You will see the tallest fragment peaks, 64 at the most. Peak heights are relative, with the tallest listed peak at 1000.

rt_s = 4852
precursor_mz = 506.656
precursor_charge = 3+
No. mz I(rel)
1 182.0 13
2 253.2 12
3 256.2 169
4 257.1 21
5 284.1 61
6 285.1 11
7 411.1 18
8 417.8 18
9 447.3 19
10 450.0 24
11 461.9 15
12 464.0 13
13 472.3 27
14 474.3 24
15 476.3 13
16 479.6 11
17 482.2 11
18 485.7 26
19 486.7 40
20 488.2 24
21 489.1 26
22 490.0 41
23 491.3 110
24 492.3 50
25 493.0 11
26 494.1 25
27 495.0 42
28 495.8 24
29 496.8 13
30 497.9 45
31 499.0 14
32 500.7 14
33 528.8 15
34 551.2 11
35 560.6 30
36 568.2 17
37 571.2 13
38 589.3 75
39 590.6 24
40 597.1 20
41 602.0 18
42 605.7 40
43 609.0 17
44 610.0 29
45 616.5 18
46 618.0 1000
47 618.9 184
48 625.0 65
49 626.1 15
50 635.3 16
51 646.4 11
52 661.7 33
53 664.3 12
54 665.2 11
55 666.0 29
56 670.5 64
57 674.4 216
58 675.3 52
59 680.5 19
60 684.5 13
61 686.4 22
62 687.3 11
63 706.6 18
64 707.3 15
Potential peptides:
1. (cam)-ILGGSVLHLVLALR	80%
Peak labels: 256.2 (a(2)) | 284.1 (b(2)) | 472.3 (y(4)) | 474.3 (b(9) 2+) | 589.3 (y(11) 2+) | 618.0 (y(12) 2+) | 674.4 (y(13) 2+)

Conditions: Experimental condition: material: liver. The peptides result from digestion with trypsin. Fragmentation = CID. Fragment tolerance: 0.5 m/z.